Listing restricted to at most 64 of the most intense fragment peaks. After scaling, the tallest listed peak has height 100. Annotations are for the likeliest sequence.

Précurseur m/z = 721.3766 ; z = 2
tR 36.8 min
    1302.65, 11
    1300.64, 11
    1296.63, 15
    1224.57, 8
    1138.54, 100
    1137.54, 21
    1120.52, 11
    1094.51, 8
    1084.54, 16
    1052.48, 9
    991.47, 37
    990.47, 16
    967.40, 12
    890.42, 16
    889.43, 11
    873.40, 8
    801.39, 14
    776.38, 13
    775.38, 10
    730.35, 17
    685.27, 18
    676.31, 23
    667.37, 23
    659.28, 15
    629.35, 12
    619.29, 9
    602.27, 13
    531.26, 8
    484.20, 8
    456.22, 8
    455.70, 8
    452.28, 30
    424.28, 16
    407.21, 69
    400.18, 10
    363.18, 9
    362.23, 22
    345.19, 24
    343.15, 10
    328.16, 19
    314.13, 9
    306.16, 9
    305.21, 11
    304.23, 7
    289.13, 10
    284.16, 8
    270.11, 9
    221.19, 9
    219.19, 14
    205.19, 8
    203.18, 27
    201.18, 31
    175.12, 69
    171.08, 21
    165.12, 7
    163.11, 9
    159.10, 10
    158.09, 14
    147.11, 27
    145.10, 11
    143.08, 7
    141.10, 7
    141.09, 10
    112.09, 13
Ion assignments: y1 +R at 175.12 | y2 +M at 306.16 | y3 +T at 407.21 | y5 +PD at 619.29 | y6 +G at 676.31 | y7 +V at 775.38 | y8 +N at 889.43 | y9 +T at 990.47 | b1 +[+304.2054]-F at 452.28 | b3 +TN at 667.37 | y1-NH3 at 158.09 | y2-NH3 at 289.13 | y5-NH3 at 602.27 | y6-NH3 at 659.28 | a1 at 424.28 | internal-GPD at 270.11 | internal-PDT at 314.13 | immonium R-NH3 at 112.09
Top hit: [+304.2054]-FTNVGPDTMR
Assignment confidence: 99%
Other contenders: none found
Modifications: an iTRAQ 8-plex tag on the N-terminus | Molecular formula: C55[13C]7H100N17[15N]O19S | Calculated monoisotopic mass: 1440.7338 Da | Matched intensity: 34% | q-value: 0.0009 | Protein's organism: Capra hircus | Neutral mass: 1440.739 Da | Order not fixed by the main ion series: P6-D7

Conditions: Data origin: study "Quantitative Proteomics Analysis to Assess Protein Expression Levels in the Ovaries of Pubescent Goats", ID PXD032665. Organism(s): Capra hircus. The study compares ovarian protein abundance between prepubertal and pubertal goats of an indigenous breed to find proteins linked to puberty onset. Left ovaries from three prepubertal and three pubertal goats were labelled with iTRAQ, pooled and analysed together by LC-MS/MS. Recorded for this sample: strain: Anhui white goat; material: ovary; itraq mix: prepubertal and pubertal ovaries. The protein sample was treated with trypsin for digestion. Tandem mass spectra were obtained on Q Exactive HF.